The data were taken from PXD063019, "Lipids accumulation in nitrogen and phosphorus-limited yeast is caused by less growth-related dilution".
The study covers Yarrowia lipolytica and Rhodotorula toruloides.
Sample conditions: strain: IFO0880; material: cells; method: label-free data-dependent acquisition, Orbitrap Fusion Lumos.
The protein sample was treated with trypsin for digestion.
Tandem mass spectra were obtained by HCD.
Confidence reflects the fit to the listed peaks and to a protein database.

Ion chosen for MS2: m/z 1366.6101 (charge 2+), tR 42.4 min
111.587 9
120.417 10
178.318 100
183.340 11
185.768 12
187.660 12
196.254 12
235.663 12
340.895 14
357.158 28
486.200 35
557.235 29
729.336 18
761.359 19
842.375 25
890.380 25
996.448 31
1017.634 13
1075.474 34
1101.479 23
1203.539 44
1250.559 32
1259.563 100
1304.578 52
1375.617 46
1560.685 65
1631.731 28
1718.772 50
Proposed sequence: DVPMQEAATASAGQATGAGQEQGSDQAR - 0.90
Molecular formula: C107H174N36O46S
Calculated monoisotopic mass: 2731.2104 Da
Matched intensity: 75%
Bond coverage: 11 of 27
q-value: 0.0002
Protein's organism: Rhodotorula toruloides
Residues the ladder does not order: D1-V2, P3-A8, T9-A10, G13-Q14, G17-A18, G19-Q20, Q22-R28
Peak annotations:
761.359,y7
890.380,y8
1075.474,y10
1203.539,y12
1304.578,y13
1375.617,y14
1560.685,y16
1631.731,y17
1718.772,y18
1259.563,y26++
842.375,b8
1101.479,b11
1250.559,y26-H2O++
996.448,b10-H2O
357.158,internal-PMQ
486.200,internal-PMQE
557.235,internal-PMQEA